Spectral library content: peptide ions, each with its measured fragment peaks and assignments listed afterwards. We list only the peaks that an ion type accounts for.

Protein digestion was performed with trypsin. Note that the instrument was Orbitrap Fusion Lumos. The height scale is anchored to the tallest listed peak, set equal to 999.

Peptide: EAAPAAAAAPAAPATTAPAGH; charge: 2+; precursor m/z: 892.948
141.102  59 = int. AP-CO
156.077  59 = y1
169.097  221 = int. AP
201.087  57 = b2
213.098  126 = y2
240.134  559 = int. AAP
272.124  130 = b3
285.155  79 = int. AAAA
311.171  596 = int. AAPA
337.186  116 = int. PAAP
351.165  110 = b4-H2O
369.176  165 = b4
381.187  894 = y4
382.208  542 = int. PAAAA
408.223  187 = int. PAAPA
422.202  221 = b5-H2O
440.213  230 = b5
442.229  129 = int. PATTA
452.224  225 = y5
453.245  449 = int. PAAAAA
493.240  180 = b6-H2O
509.271  57 = int. PAAPAT
511.249  317 = b6
553.272  154 = y6
554.290  56 = a7
564.276  88 = b7-H2O
582.286  323 = b7
625.330  51 = a8
635.314  42 = b8-H2O
653.319  254 = b8
724.364  60 = b9
804.399  56 = y9-H2O
822.409  680 = y9
964.482  54 = y11
1043.525  89 = y12-H2O
1061.535  999 = y12
1132.573  200 = y13
1203.609  157 = y14
1274.648  130 = y15
1345.688  47 = y16
Probability: 99%